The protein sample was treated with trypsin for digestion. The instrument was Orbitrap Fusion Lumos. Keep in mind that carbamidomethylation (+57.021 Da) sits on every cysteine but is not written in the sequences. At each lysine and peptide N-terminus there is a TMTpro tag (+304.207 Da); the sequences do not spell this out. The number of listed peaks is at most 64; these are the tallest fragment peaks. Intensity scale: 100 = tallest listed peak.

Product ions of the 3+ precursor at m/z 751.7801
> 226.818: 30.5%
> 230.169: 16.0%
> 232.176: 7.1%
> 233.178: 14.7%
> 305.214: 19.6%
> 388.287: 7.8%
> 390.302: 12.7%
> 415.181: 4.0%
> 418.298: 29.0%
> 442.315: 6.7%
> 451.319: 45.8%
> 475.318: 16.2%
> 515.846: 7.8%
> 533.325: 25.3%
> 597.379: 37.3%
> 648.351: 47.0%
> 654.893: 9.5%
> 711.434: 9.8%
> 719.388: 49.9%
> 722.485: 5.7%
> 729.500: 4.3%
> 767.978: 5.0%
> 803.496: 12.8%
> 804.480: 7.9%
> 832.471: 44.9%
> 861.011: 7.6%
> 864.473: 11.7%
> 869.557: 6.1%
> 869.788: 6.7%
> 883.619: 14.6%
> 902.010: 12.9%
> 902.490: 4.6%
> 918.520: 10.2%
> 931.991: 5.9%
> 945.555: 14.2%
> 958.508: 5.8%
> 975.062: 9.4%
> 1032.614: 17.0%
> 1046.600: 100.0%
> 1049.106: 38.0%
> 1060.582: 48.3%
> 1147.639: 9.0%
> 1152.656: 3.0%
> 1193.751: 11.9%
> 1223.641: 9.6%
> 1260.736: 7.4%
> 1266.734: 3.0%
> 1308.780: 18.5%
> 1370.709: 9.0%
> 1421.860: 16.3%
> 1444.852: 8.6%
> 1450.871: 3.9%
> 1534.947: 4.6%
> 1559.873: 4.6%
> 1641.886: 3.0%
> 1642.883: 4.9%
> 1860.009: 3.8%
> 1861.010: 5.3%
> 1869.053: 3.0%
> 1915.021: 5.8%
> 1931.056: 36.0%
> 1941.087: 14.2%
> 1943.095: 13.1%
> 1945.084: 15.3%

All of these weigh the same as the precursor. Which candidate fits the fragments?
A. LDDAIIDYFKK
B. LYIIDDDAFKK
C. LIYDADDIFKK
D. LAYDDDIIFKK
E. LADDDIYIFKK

Answer: A

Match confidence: very strong, 99%
Ion assignments: 305.214 = whole tag | 390.302 = a1 | 415.181 = internal DDAI | 418.298 = b1 | 442.315 = y2++ | 451.319 = y1 | 515.846 = y3++ | 533.325 = b2 | 597.379 = y4++ | 648.351 = b3 | 654.893 = y5++ | 711.434 = y6++ | 719.388 = b4 | 767.978 = y7++ | 803.496 = y8++ | 804.480 = a5 | 832.471 = b5 | 861.011 = y9++ | 883.619 = y2 | 902.010 = b10++ | 918.520 = y10++ | 945.555 = b6 | 1060.582 = b7 | 1193.751 = y4 | 1223.641 = b8 | 1308.780 = y5 | 1370.709 = b9 | 1421.860 = y6 | 1534.947 = y7